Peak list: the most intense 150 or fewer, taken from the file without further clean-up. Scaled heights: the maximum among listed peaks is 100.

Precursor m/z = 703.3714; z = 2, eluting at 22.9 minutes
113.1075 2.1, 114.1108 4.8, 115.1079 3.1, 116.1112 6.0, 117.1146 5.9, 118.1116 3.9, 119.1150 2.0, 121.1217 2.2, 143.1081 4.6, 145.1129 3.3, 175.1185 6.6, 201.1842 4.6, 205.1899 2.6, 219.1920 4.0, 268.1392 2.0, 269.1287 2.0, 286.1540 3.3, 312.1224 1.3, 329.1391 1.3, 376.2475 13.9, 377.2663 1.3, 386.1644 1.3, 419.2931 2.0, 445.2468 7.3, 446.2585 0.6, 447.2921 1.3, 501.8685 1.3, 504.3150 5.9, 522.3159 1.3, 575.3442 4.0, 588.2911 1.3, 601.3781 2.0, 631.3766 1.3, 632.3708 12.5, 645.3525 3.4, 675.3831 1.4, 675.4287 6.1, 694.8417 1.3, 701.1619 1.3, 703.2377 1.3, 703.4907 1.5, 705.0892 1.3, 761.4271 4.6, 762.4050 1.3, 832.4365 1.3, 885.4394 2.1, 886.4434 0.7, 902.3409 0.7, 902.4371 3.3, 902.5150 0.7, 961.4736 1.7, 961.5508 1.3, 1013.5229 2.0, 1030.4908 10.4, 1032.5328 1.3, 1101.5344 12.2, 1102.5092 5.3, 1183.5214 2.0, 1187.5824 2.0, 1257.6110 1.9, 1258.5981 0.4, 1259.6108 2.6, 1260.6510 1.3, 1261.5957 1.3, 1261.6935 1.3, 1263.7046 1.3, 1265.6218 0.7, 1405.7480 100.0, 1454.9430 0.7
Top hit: (itraq8)-AQQEAEAAQR - 99%
Chemical formula: C50[13C]7H96N19[15N]O21; Calculated mass: 1404.7264 Da; Precursor error: +1.3 ppm; Share of listed intensity explained: 32%; From protein: Tubulin-folding cofactor B (TBCB, Q99426); Order taken from the database: E4-A5, A8-Q9
Assigned peaks: reporter ion at 113.11; reporter ion at 114.11; reporter ion at 115.11; reporter ion at 116.11; reporter ion at 117.11; reporter ion at 118.11; reporter ion at 119.12; reporter ion at 121.12; y1 at 175.12; y2-17 at 286.15; b1 at 376.25; int(QQE) at 386.16; y4 at 445.25; b2 at 504.32; b3 at 632.37; b5 at 832.44; y8 at 902.44; b6 at 961.47; y9 at 1030.49; b7 at 1032.53

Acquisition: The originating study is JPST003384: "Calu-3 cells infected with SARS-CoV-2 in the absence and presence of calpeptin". The sample analysed here came from Homo sapiens. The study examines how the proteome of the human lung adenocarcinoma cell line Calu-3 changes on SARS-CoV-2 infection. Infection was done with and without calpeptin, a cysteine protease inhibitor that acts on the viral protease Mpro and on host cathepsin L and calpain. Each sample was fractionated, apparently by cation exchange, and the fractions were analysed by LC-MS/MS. Experimental condition: strain: Calu-3; material: cells. Proteins were proteolysed with trypsin. The instrument in this experiment was TripleTOF 5600.